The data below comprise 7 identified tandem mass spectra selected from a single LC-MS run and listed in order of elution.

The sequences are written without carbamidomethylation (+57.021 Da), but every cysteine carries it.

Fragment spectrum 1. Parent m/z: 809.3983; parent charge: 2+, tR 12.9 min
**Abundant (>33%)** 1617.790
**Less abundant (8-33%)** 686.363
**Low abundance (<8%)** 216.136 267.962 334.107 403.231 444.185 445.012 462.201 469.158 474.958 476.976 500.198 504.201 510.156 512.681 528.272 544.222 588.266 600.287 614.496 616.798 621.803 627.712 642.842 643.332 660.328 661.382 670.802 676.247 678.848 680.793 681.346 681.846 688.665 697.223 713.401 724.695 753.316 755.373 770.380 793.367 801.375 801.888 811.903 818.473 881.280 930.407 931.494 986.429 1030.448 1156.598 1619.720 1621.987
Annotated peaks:
y3 +QQK	403.23
y5 +EQ	660.33
y8 +GLT	931.49
y10 +PQ	1156.60
y11²⁺ +K	642.84
y12²⁺ +S	686.36
b3 +MDS	334.11
b4 +K	462.20
b4-H2O	444.19
precursor	1617.79
Peptide: MDSKPQGLTEQQQK [0.90]
Molecular formula: C66H112N20O25S
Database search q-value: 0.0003

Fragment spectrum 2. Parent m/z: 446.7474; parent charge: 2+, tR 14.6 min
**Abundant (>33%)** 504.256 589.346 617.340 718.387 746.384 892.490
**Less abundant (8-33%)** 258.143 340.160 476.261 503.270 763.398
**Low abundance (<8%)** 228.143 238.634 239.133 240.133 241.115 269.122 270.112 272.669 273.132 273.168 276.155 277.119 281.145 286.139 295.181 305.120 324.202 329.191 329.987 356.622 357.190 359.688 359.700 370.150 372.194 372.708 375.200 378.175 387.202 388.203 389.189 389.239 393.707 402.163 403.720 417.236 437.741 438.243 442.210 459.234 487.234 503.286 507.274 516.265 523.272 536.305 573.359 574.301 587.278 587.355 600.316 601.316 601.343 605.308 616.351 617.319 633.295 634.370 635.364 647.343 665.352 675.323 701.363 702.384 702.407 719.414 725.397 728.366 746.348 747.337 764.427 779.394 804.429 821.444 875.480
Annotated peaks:
y2 +EK	276.16
y3 +L	389.24
y4 +F	536.31
y5 +E	665.35
y6 +R	821.44
b2 +AR	228.14
b3 +E	357.19
b4 +F	504.26
b5 +L	617.34
b6 +E	746.38
y2-H2O	258.14
y5-H2O	647.34
y6-NH3	804.43
b3-NH3	340.16
b4-NH3	487.23
b5-NH3	600.32
b6-H2O	728.37
a3	329.19
a4	476.26
a5	589.35
a6	718.39
precursor-H2O²⁺	437.74
precursor	892.49
internal EF	277.12
Peptide: AREFLEK [0.99]
Molecular formula: C40H65N11O12
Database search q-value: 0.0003

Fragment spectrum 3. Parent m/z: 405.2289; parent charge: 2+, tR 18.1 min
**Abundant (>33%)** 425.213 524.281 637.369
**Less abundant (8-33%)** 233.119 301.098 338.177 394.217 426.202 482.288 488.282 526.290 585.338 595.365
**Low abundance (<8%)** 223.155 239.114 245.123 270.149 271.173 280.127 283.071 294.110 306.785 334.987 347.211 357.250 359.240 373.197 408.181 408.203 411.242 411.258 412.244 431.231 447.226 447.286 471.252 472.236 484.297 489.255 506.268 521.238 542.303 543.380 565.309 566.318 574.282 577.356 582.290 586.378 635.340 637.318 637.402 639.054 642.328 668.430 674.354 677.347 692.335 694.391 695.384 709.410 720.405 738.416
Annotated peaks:
y3 +YSR	425.21
y4 +V	524.28
y5 +L	637.37
y6 +T	738.42
b6	635.34
y2-NH3	245.12
y3-NH3	408.18
y4-H2O	506.27
y6-H2O	720.41
Peptide: ATLVYSR [0.99]
Molecular formula: C36H60N10O11
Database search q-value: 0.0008

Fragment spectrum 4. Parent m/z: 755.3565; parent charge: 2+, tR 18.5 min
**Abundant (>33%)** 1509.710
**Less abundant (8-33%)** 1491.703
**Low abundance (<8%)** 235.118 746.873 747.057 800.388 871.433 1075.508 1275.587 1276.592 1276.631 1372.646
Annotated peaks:
y8	800.39
y9 +A	871.43
y11 +GF	1075.51
y13 +EA	1275.59
y14 +P	1372.65
b2 +HP	235.12
precursor	1509.71
y13 13C	1276.59
Peptide: HPEAGFAPTPGSADR [0.90]
Molecular formula: C65H96N20O22
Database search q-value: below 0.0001

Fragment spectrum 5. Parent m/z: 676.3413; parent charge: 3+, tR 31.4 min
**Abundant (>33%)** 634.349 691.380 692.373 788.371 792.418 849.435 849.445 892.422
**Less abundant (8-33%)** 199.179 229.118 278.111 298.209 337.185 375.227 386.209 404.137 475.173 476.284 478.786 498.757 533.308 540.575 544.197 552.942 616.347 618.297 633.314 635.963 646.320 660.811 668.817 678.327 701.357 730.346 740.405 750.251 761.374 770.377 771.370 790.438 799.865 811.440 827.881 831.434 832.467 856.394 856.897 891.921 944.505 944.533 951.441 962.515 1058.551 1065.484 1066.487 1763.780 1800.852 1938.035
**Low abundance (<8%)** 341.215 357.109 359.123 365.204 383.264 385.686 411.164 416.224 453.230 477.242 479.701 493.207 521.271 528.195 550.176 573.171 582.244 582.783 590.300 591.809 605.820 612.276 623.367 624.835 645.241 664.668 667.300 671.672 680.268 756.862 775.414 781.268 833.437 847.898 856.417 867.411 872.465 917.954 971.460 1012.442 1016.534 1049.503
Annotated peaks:
y4	476.28
y5 +G	533.31
y6 +T	634.35
y7 +G	691.38
y8 +T	792.42
y9 +G	849.45
y10 +L	962.52
y19	1800.85
b3 +LLA	298.21
b8	701.36
b9 +S	788.37
b10 +Y	951.44
b11 +N	1065.48
y6-H2O	616.35
y7-H2O²⁺	337.19
y9-H2O	831.43
y9-H2O²⁺	416.22
y10-H2O	944.51
y11-H2O	1058.55
y16-NH3²⁺	799.87
y17-H2O²⁺	827.88
y18-H2O²⁺	856.39
y18-NH3²⁺	856.90
y19-H2O²⁺	891.92
y19-NH3²⁺	892.42
b9-H2O	770.38
a2	199.18
internal YN	278.11
b11 13C	1066.49
Peptide: LLAGGSSDSYNLGTGTGTTVR [0.99]
Molecular formula: C84H139N25O33
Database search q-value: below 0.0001

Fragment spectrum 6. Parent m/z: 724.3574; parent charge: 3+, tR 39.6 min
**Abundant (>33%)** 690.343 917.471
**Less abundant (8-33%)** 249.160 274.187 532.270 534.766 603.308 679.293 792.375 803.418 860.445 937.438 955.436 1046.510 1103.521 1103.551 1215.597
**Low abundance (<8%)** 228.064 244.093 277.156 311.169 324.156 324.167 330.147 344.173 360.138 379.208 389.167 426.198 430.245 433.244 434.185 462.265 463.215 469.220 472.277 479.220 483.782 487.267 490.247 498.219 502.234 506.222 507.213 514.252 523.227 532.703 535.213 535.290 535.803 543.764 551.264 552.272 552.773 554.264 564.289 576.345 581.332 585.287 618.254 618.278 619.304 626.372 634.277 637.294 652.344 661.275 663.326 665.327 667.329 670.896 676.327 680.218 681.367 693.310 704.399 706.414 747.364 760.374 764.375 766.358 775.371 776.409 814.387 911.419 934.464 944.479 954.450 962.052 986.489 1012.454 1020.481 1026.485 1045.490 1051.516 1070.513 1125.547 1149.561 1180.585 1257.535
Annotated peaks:
y2 +VR	274.19
y4 +EE	532.27
y5 +A	603.31
y6 +S	690.34
y7 +L	803.42
y8 +G	860.45
y9 +G	917.47
y10 +E	1046.51
y11 +G	1103.52
y11²⁺	552.27
b2 +IY	277.16
b6	693.31
b7 +V	792.38
b8 +Y	955.44
b10 +LG	1125.55
y4-H2O	514.25
y11-NH3²⁺	543.76
y19-H2O²⁺	1020.48
b5-H2O	618.28
b8-H2O	937.44
a2	249.16
internal GEG	244.09
internal ETE	360.14
internal GVYL	433.24
internal YLGE	463.22
y11²⁺ 13C	552.77
Peptide: IYETEGVYLGEGGLSAEEVR [0.99]
Molecular formula: C95H147N23O35
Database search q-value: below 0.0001

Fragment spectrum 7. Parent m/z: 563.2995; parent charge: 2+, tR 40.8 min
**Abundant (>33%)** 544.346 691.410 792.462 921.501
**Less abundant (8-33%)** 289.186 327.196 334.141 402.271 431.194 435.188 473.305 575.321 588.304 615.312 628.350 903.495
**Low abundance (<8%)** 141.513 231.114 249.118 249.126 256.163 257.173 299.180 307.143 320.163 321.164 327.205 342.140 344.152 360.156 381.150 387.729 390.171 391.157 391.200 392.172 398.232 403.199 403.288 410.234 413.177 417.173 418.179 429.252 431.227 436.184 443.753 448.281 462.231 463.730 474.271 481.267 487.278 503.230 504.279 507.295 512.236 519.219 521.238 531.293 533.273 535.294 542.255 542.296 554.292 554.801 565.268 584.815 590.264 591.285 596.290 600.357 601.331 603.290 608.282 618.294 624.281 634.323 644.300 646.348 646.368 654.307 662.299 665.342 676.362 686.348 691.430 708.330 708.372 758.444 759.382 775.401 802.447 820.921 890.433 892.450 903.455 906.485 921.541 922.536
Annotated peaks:
y3 +AAK	289.19
y4 +L	402.27
y5 +A	473.31
y6 +A	544.35
y7 +F	691.41
y8 +T	792.46
y9 +E	921.50
b3 +GFE	334.14
b4 +T	435.19
y8-H2O²⁺	387.73
y9-H2O	903.50
b4-H2O	417.17
b9-H2O	890.43
precursor-H2O²⁺	554.29
internal AAL	256.16
internal TFA	320.16
internal AALA	327.21
internal TFAA	391.20
Peptide: GFETFAALAAK [0.99]
Molecular formula: C53H80N12O15
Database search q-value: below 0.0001

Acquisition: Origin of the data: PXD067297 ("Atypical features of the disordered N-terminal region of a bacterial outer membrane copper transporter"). Sample origin: Caulobacter vibrioides NA1000. Sample conditions: strain: NA1000; medium: PYE. Proteolysis was carried out with trypsin. The instrument in this experiment was timsTOF Pro.